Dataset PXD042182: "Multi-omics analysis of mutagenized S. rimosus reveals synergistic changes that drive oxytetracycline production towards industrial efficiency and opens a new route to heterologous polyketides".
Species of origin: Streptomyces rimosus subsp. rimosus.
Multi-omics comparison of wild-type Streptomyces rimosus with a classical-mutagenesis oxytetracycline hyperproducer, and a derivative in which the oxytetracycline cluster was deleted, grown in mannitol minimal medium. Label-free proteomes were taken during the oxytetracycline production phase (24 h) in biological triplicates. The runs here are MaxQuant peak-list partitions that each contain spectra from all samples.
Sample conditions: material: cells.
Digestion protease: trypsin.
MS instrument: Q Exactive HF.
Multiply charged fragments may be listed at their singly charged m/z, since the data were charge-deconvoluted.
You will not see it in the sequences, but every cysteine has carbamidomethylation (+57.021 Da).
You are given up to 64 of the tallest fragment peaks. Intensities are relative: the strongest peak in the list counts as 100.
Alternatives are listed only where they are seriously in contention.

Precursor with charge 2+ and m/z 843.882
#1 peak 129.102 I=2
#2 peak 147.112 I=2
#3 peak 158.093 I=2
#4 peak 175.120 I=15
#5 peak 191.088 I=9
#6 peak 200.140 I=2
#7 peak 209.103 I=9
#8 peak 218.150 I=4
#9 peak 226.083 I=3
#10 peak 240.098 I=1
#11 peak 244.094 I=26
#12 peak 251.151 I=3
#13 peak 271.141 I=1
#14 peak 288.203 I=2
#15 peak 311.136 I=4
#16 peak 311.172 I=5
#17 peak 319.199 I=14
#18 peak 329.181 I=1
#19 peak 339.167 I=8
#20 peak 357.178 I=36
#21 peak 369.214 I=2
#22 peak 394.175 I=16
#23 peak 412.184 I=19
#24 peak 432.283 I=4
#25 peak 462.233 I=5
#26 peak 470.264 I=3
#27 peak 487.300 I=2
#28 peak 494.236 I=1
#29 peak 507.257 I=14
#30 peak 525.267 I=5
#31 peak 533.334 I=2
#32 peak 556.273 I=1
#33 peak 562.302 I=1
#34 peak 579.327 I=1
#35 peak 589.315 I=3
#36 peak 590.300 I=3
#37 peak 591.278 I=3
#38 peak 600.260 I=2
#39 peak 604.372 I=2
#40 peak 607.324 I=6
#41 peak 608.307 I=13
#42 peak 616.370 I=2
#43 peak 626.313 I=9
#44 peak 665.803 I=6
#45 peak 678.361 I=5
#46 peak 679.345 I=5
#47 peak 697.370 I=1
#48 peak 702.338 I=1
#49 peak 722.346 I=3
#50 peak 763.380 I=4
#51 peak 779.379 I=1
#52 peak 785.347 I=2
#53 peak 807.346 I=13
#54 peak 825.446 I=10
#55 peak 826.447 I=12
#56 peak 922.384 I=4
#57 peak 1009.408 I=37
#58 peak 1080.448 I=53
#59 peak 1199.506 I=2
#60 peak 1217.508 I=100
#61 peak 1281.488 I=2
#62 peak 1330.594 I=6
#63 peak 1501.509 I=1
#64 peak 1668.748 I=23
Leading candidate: ENLIHASDSEESAER (firm)
Modifications: none; Molecular formula: C67H107N21O30; Monoisotopic mass: 1685.7493 Da; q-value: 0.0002; Protein: Nucleoside diphosphate kinase (ndkA, A0ABY3Z679); Location: 113-127
Ion assignments:
#1 peak 129.102 I=2 ?
#2 peak 147.112 I=2 ?
#3 peak 158.093 I=2 y1-NH3
#4 peak 175.120 I=15 y1
#5 peak 191.088 I=9 ?
#6 peak 200.140 I=2 ?
#7 peak 209.103 I=9 HA internal
#8 peak 218.150 I=4 ?
#9 peak 226.083 I=3 b2-H2O
#10 peak 240.098 I=1 ?
#11 peak 244.094 I=26 b2
#12 peak 251.151 I=3 IH internal
#13 peak 271.141 I=1 ?
#14 peak 288.203 I=2 ?
#15 peak 311.136 I=4 ?
#16 peak 311.172 I=5 ?
#17 peak 319.199 I=14 ?
#18 peak 329.181 I=1 a3
#19 peak 339.167 I=8 b3-H2O
#20 peak 357.178 I=36 b3
#21 peak 369.214 I=2 ?
#22 peak 394.175 I=16 ?
#23 peak 412.184 I=19 ?
#24 peak 432.283 I=4 ?
#25 peak 462.233 I=5 y4
#26 peak 470.264 I=3 b4
#27 peak 487.300 I=2 ?
#28 peak 494.236 I=1 ?
#29 peak 507.257 I=14 ?
#30 peak 525.267 I=5 ?
#31 peak 533.334 I=2 ?
#32 peak 556.273 I=1 ?
#33 peak 562.302 I=1 ?
#34 peak 579.327 I=1 a5
#35 peak 589.315 I=3 b5-H2O
#36 peak 590.300 I=3 b5-NH3
#37 peak 591.278 I=3 y5
#38 peak 600.260 I=2 y11-H2O++
#39 peak 604.372 I=2 ?
#40 peak 607.324 I=6 b5
#41 peak 608.307 I=13 ?
#42 peak 616.370 I=2 ?
#43 peak 626.313 I=9 ?
#44 peak 665.803 I=6 y12++
#45 peak 678.361 I=5 b6
#46 peak 679.345 I=5 ?
#47 peak 697.370 I=1 ?
#48 peak 702.338 I=1 ?
#49 peak 722.346 I=3 y13++
#50 peak 763.380 I=4 ?
#51 peak 779.379 I=1 ?
#52 peak 785.347 I=2 ?
#53 peak 807.346 I=13 y7
#54 peak 825.446 I=10 ?
#55 peak 826.447 I=12 ?
#56 peak 922.384 I=4 y8
#57 peak 1009.408 I=37 y9
#58 peak 1080.448 I=53 y10
#59 peak 1199.506 I=2 y11-H2O
#60 peak 1217.508 I=100 y11
#61 peak 1281.488 I=2 ?
#62 peak 1330.594 I=6 y12
#63 peak 1501.509 I=1 ?
#64 peak 1668.748 I=23 ?